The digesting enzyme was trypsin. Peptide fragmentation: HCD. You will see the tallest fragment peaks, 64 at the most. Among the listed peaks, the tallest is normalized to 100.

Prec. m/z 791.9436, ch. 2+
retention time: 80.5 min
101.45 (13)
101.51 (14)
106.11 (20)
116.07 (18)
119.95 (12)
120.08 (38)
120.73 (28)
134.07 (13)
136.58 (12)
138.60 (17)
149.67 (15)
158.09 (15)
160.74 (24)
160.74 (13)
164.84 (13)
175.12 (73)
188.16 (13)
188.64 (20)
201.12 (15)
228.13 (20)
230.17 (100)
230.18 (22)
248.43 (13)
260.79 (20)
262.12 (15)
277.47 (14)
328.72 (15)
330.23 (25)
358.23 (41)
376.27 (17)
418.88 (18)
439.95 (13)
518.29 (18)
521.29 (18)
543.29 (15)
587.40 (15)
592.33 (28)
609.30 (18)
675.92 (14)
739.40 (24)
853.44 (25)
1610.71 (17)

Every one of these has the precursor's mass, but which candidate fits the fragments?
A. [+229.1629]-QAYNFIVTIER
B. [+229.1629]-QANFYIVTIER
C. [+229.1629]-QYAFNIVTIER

C ([+229.1629]-QYAFNIVTIER). Totals of matched b and y ions: 5 for A, 4 for B and 7 for C.

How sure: secure
Peak identities: 120.08 is imm(F), 158.09 is y1-NH3, 175.12 is y1, 230.17 is intact tag, 330.23 is a1, 358.23 is b1, 518.29 is y4, 521.29 is b2, 592.33 is b3, 739.40 is b4, 853.44 is b5